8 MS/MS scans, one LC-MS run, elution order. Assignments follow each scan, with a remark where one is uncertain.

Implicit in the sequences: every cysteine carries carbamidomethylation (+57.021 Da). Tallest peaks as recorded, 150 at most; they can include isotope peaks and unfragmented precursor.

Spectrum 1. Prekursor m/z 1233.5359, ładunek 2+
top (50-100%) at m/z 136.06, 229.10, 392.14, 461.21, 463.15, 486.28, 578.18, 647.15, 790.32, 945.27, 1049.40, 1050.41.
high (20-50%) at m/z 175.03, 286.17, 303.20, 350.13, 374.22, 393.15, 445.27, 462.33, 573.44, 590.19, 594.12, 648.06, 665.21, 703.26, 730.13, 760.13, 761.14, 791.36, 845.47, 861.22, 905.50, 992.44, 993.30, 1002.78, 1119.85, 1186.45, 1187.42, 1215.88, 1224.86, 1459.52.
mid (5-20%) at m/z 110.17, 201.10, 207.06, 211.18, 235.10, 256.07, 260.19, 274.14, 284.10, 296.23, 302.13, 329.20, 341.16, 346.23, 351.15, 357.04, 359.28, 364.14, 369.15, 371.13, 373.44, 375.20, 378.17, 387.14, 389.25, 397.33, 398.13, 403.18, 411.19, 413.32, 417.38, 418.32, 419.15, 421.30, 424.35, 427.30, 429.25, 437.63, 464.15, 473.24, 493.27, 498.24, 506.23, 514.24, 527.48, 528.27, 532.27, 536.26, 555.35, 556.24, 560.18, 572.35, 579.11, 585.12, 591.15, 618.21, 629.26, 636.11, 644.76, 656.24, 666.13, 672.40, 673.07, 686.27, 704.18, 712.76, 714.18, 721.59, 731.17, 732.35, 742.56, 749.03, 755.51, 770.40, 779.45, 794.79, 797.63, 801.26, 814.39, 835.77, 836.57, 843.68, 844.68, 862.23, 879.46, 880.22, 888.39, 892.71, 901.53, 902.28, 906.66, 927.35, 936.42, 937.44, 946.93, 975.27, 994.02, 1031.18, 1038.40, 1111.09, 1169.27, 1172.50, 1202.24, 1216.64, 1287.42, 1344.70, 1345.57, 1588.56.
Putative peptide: [Acetyl]-ADYADSLTENGTHGSDSLESAQR
Est. probability: 0.90
Modified residues: acetylation on the N-terminus
Elemental formula: C99H152N30O44
Fragment annotation: 175.03 y1, 303.20 y2, 374.22 y3, 461.21 y4, 590.19 y5, 703.26 y6, 790.32 y7, 905.50 y8, 992.44 y9, 1049.40 y10, 1186.45 y11, 594.12 y11^2, 1287.42 y12, 1344.70 y13, 730.13 y14^2, 901.53 y17^2, 945.27 y18^2, 229.10 b2, 392.14 b3, 463.15 b4, 578.18 b5, 665.21 b6, 879.46 b8, 286.17 y2-NH3, 686.27 y6-NH3, 888.39 y8-NH3, 975.27 y9-NH3, 560.18 b5-H2O, 647.15 b6-H2O, 201.10 a2, 364.14 a3, 1224.86 precursor-H2O^2, 110.17 imm(H), 136.06 imm(Y), 462.33 y4 iso1, 464.15 b4 iso1, 579.11 b5 iso1, 591.15 y5 iso1, 666.13 b6 iso1, 704.18 y6 iso1, 791.36 y7 iso1, 906.66 y8 iso1, 1050.41 y10 iso1, 1187.42 y11 iso1

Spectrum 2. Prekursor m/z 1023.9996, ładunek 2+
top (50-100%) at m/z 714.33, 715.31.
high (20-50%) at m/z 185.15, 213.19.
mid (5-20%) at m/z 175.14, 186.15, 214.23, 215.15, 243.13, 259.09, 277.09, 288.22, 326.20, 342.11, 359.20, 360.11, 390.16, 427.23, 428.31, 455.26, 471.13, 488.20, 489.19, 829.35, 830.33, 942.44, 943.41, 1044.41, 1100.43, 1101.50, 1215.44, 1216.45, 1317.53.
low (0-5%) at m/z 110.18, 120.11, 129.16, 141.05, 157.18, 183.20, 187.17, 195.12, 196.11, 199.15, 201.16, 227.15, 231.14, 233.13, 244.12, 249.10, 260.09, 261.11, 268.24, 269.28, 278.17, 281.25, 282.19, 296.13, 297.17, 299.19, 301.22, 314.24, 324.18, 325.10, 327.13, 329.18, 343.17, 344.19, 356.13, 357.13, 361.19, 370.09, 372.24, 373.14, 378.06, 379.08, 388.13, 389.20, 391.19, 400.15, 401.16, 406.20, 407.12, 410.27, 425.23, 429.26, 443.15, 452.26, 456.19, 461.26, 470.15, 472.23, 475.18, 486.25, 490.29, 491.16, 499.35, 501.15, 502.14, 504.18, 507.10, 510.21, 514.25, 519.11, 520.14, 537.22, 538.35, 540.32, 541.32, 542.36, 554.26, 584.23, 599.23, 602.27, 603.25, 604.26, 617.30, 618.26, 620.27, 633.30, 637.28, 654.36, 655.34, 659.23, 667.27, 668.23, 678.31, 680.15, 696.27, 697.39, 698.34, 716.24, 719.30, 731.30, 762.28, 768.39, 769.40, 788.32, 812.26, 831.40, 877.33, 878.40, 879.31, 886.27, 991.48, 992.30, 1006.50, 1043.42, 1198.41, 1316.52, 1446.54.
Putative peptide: LVIEM[Oxidation]ETN[Deamidated]GTIDPEEAIR
Est. probability: 0.90
Modified residues: oxidation on M5 and deamidation on N8
Elemental formula: C86H143N21O34S
Fragment annotation: 175.14 y1, 288.22 y2, 359.20 y3, 488.20 y4, 617.30 y5, 714.33 y6, 829.35 y7, 942.44 y8, 1043.42 y9, 1100.43 y10, 1215.44 y11, 213.19 b2, 326.20 b3, 455.26 b4, 602.27 b5, 731.30 b6, 195.12 b2-H2O, 584.23 b5-H2O, 185.15 a2, 427.23 a4, 456.19 b4 iso1, 715.31 y6 iso1

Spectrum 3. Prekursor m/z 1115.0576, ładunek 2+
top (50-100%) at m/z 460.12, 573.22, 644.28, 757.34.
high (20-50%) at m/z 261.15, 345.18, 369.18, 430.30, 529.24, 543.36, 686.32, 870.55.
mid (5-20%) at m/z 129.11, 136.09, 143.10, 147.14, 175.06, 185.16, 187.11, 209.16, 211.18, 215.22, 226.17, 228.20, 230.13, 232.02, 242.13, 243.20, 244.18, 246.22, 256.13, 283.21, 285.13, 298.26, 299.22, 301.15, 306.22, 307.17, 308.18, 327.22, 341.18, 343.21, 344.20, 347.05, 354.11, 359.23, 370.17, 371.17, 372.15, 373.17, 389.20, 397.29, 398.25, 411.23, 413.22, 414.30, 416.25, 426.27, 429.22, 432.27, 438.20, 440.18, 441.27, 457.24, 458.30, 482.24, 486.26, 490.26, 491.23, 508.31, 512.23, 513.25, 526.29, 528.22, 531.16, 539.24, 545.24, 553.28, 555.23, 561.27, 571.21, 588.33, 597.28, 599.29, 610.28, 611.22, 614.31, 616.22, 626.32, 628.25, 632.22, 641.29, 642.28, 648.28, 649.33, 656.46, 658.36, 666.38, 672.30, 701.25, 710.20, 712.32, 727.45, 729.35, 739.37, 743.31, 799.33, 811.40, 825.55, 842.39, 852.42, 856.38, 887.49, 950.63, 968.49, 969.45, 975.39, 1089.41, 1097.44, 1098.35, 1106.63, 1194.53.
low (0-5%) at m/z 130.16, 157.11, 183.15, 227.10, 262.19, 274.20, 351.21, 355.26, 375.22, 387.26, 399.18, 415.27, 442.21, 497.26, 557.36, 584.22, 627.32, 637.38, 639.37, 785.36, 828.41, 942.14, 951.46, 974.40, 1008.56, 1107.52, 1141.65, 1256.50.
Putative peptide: not identified

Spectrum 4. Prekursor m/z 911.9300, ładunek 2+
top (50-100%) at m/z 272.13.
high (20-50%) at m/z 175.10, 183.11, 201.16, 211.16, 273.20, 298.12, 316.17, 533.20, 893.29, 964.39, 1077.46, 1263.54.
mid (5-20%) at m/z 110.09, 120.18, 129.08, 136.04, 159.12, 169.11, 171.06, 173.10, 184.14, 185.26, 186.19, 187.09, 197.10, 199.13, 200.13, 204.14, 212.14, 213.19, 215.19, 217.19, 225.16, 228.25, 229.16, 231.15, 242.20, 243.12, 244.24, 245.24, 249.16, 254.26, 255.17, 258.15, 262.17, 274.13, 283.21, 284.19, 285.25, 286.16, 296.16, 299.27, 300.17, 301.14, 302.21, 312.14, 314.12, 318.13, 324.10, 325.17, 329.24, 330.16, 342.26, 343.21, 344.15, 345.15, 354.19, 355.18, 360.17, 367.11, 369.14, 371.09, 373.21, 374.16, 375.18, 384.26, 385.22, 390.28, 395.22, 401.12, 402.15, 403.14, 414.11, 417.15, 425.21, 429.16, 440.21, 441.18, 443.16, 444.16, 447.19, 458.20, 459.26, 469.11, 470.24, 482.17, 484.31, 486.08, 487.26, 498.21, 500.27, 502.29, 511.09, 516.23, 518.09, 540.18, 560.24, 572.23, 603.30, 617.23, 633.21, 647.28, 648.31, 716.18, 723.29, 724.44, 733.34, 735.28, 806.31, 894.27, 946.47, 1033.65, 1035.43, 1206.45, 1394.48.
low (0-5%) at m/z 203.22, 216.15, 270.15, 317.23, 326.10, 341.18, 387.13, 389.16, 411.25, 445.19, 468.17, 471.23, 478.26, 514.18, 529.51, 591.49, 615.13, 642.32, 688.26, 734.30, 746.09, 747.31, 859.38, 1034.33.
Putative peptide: VTDIMGEIASASDE[Methyl]QSR
Est. probability: 0.90
Modified residues: methylation on E14
Elemental formula: C73H123N21O31S
Fragment annotation: 175.10 y1, 262.17 y2, 390.28 y3, 533.20 y4, 735.28 y6, 806.31 y7, 893.29 y8, 447.19 y8^2, 964.39 y9, 1077.46 y10, 1206.45 y11, 1263.54 y12, 1394.48 y13, 201.16 b2, 316.17 b3, 429.16 b4, 560.24 b5, 617.23 b6, 859.38 b8, 516.23 y4-NH3, 946.47 y9-H2O, 183.11 b2-H2O, 298.12 b3-H2O, 411.25 b4-H2O, 173.10 a2, 401.12 a4, 894.27 y8 iso1

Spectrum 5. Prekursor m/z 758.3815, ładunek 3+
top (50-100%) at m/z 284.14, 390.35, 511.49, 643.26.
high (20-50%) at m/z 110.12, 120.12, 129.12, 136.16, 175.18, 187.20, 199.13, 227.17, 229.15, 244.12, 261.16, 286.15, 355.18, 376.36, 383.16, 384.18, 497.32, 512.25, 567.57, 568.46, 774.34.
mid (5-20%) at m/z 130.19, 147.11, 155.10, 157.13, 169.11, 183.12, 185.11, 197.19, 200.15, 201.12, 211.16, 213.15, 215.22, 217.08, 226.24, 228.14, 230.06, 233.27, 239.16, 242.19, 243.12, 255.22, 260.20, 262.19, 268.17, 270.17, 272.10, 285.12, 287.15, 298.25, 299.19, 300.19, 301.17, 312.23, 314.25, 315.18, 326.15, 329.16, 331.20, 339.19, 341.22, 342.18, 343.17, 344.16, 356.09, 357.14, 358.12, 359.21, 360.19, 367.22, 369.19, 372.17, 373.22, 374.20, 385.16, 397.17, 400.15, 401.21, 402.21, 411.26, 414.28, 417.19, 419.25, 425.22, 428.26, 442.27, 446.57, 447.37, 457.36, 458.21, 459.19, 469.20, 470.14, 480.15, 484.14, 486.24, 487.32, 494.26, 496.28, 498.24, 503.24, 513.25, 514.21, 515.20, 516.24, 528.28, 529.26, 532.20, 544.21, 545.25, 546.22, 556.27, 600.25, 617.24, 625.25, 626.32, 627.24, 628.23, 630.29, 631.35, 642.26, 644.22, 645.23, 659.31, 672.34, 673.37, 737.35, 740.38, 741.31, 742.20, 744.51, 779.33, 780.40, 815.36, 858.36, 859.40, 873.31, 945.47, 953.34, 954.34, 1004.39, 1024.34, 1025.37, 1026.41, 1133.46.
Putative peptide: LLEGR[Deamidated]LPDGADLSRMQDGSNK
Est. probability: 0.50
Lower-ranked matches: LLEGRLPDGADLSR[Deamidated]MQDGSNK - 0.35
These differ only in where the modification sits.
Fragment annotation for the first candidate: 147.11 y1, 261.16 y2, 779.33 y7, 390.35 y7^2, 568.46 y10^2, 227.17 b2, 780.40 b7, 199.13 a2

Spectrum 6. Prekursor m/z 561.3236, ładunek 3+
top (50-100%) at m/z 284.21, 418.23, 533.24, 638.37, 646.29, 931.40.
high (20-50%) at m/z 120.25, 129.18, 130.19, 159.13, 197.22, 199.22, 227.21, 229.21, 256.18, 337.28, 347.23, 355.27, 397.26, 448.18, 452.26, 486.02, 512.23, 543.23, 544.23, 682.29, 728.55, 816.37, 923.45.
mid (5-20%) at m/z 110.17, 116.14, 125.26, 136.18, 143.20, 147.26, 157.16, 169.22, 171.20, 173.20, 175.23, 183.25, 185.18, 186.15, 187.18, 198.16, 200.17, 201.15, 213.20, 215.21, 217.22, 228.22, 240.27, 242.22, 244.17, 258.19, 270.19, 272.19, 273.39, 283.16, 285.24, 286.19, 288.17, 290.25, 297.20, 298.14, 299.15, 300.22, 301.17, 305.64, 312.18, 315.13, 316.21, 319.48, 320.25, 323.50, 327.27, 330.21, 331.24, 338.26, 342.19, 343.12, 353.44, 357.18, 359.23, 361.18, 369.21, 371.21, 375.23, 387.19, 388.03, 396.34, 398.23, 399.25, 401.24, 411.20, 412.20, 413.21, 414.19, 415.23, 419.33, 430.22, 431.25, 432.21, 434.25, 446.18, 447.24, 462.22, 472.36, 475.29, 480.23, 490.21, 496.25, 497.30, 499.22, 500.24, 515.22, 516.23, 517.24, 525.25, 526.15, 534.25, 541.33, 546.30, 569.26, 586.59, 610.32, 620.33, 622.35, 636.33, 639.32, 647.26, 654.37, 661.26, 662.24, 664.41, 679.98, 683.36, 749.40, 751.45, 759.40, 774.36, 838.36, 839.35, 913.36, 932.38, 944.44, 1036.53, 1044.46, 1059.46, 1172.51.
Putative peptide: KLLPWIDGLLDAGE[Methyl]K
Est. probability: 0.90
Modified residues: methylation on E14
Elemental formula: C79H128N18O22
Fragment annotation: 347.23 y3, 418.23 y4, 533.24 y5, 646.29 y6, 759.40 y7, 816.37 y8, 931.40 y9, 1044.46 y10, 664.41 y12^2, 242.22 b2, 355.27 b3, 452.26 b4, 638.37 b5, 751.45 b6, 923.45 b8, 462.22 b8^2, 1036.53 b9, 401.24 y4-NH3, 515.22 y5-H2O, 516.23 y5-NH3, 337.28 b3-H2O, 620.33 b5-H2O, 327.27 a3, 434.25 b4-H2O or b7^2, 159.13 imm(W), 419.33 y4 iso1, 517.24 y5-NH3 iso1, 534.25 y5 iso1, 639.32 b5 iso1, 647.26 y6 iso1, 932.38 y9 iso1

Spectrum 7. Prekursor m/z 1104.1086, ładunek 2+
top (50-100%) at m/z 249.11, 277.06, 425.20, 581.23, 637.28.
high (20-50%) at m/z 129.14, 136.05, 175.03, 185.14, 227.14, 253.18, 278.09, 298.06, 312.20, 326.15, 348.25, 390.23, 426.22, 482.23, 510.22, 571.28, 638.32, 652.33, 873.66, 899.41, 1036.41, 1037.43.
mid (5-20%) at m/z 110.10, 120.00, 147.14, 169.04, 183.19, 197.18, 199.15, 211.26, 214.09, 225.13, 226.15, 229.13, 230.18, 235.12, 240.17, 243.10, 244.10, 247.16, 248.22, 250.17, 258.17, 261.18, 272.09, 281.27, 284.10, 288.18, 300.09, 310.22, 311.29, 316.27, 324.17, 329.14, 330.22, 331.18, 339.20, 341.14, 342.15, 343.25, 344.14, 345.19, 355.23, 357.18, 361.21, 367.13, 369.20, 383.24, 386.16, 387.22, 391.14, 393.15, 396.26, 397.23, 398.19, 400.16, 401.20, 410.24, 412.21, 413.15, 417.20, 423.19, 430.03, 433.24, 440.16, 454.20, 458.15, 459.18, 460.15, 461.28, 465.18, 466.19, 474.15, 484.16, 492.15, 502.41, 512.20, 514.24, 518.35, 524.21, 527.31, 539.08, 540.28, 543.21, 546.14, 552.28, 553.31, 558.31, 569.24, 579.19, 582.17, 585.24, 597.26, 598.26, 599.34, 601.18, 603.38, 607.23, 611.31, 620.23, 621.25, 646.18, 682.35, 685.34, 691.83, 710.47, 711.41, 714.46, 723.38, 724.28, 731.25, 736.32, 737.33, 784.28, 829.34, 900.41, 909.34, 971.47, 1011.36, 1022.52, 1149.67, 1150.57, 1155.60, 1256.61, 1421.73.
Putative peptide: YLLAPEVSALLHYVPDLHR via the M+1 peak
Est. probability: 0.99
Modified residues: none
Elemental formula: C104H160N26O27
Fragment annotation: 175.03 y1, 312.20 y2, 425.20 y3, 637.28 y5, 736.32 y6, 899.41 y7, 1036.41 y8, 873.66 y15^2, 277.06 b2, 390.23 b3, 461.28 b4, 558.31 b5, 620.23 y5-NH3, 249.11 a2, 433.24 a4, 540.28 y4 or b5-H2O, 110.10 imm(H), 391.14 b3 iso1, 426.22 y3 iso1, 638.32 y5 iso1, 900.41 y7 iso1

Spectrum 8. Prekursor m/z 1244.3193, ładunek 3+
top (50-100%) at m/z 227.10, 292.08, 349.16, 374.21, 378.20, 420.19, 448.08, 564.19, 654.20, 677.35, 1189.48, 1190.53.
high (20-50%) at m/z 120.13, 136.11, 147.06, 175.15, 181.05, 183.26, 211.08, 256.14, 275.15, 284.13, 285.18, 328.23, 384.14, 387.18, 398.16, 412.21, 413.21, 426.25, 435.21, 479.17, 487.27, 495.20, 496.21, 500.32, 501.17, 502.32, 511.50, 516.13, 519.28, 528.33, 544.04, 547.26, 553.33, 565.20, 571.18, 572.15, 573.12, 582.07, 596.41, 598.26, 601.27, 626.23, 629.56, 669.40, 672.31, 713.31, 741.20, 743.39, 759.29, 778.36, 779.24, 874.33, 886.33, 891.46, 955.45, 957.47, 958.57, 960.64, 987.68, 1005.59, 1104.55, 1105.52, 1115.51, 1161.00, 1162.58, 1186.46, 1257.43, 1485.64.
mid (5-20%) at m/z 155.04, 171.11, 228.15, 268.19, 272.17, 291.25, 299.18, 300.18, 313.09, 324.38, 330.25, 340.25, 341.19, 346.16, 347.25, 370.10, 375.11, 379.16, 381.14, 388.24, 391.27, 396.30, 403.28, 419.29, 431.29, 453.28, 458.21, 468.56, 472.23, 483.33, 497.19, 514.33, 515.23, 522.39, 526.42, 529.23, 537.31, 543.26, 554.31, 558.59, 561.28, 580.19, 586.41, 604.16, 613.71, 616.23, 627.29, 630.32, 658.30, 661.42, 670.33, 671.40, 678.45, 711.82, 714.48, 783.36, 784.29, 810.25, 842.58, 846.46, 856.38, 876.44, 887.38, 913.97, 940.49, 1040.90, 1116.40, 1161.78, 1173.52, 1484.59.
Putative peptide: not identified

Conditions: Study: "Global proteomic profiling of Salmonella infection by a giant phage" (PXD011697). Organism of origin: Salmonella phage SPN3US. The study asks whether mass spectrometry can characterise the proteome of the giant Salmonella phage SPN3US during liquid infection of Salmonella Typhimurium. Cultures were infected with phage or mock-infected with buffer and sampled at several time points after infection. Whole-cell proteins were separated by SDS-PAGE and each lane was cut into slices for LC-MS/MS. Experimental condition: material: cells; medium: M9CA medium with glucose. Proteins were subjected to digestion with trypsin. Data acquired on Orbitrap Fusion Lumos. Fragment tolerance: 0.5 m/z.